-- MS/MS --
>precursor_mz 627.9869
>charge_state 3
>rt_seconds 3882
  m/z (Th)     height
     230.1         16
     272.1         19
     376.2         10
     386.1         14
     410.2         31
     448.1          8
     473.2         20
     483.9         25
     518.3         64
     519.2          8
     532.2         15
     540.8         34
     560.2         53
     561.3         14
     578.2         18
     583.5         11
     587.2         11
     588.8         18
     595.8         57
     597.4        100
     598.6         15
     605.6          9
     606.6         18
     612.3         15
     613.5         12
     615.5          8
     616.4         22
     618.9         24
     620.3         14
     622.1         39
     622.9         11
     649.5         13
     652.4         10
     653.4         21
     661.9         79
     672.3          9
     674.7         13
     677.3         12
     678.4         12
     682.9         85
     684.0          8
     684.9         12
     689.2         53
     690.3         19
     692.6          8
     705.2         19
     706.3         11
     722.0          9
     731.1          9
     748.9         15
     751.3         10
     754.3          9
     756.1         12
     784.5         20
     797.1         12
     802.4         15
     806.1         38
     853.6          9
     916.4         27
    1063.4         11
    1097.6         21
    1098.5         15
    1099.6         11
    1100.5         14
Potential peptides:
  C[Carbamidomethyl]K[TMT6plex]PGFFNLESSNPR [confident]
PTMs: carbamidomethylation on C1 and a TMT 6/10/11-plex tag on K2 | Formula: C80[13C]4H129N22[15N]O24S | Matched intensity: 58% | Backbone bonds with an ion: 10 of 13 | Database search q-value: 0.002 | Protein: Laminin subunit gamma-1 (LAMC1, P11047) | Position in protein: 477-490 | Taxon: Homo sapiens | Observed mass: 1880.939 Da | Order taken from the database: C1-K2, P3-G4, P13-R14
Ions assigned: y(2) (272.1) | y(3) (386.1) | b(5)++ (410.2) | y(4) (473.2) | b(6)++ (483.9) | b(2) (518.3) | b(2) 13C (519.2) | b(7)++ (540.8) | y(5) (560.2) | y(5) 13C (561.3) | b(8)++ (597.4) | parent-H2O+++ (622.1) | b(9)++ (661.9) | b(4) (672.3) | y(12)++ (682.9) | y(6) (689.2) | y(6) 13C (690.3) | b(10)++ (705.2) | b(11)++ (748.9) | y(7) (802.4) | b(12)++ (806.1) | y(8) (916.4) | y(9) (1063.4)

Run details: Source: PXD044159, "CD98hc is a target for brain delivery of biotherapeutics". Sample origin: Homo sapiens. Digest: trypsin. Mass spectrometer: Orbitrap Fusion. Fragmentation method: CID. Fragment m/z values are accurate only to about 0.5.